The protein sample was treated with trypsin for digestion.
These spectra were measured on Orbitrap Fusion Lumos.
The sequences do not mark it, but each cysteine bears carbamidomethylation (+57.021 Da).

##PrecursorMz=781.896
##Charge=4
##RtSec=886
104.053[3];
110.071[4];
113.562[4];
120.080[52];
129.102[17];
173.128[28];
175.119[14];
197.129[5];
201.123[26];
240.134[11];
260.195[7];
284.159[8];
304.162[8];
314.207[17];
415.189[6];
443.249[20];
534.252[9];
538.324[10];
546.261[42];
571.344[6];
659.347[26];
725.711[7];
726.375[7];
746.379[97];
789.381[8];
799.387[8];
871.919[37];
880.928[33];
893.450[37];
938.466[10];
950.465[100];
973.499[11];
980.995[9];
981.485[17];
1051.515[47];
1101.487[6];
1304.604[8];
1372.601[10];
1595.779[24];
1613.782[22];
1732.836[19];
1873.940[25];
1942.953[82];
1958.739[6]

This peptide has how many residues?
Number of residues: 28.

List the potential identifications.
SLLEKPSELMSHSSSFLSLTGFSLNQER (high)

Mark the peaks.
104.053 = imm M, 110.071 = imm H, 120.080 = imm F, 173.128 = a2, 175.119 = y1, 201.123 = b2, 304.162 = y2, 314.207 = b3, 415.189 = y3-NH3, 443.249 = b4, 546.261 = y4, 571.344 = b5, 659.347 = y5, 725.711 = b20+++, 746.379 = y6, 871.919 = b16-H2O++, 880.928 = b16++, 893.450 = y7, 950.465 = y8, 980.995 = b18++, 1051.515 = y9, 1595.779 = b15-H2O, 1613.782 = b15, 1873.940 = b17, 1942.953 = b18-H2O

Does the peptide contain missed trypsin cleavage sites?
No, none.

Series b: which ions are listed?
b2, b3, b4, b5, b15, b16, b17, b18 and b20.